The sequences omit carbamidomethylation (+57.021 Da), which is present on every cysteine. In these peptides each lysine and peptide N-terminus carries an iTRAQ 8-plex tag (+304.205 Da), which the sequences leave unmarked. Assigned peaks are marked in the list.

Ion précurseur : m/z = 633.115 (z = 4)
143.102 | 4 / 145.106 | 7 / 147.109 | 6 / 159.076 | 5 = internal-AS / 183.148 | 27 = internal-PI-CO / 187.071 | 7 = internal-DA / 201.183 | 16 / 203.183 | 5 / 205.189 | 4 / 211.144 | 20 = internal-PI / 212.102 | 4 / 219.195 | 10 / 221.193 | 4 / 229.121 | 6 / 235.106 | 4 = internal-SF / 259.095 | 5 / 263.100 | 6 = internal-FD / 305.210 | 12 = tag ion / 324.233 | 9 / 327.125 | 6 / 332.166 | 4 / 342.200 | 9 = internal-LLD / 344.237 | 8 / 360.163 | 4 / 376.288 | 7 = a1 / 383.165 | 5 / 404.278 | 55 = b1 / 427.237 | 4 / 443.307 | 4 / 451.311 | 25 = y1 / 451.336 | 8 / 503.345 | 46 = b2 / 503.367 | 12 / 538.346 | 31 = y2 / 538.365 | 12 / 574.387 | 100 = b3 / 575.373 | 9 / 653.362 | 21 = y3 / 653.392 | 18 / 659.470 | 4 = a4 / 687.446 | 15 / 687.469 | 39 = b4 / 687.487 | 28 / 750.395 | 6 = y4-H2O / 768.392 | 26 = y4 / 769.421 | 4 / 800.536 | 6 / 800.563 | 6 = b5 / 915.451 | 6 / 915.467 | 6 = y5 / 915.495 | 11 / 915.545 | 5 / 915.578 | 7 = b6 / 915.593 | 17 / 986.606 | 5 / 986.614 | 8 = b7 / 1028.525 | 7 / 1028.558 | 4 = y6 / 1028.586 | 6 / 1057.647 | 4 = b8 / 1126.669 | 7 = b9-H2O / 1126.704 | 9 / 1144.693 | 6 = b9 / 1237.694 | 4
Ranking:
- VVALLDAASFPILFDN(deam)SK (0.99)
Calculated monoisotopic mass: 2528.4352 Da
Bond coverage: 15 of 17
From protein: Allene oxide synthase (Ahy_B03g068169, A0A445A908)

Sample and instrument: The sample is from Arachis hypogaea. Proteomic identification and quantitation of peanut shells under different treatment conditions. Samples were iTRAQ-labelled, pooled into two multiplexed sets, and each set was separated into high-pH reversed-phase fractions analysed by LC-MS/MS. Recorded for this sample: run type: fraction series; material: shell; extract: high-pH reversed-phase peptide fraction; itraq channels: mixed treatment conditions. Digest: trypsin. The instrument in this experiment was TripleTOF 5600.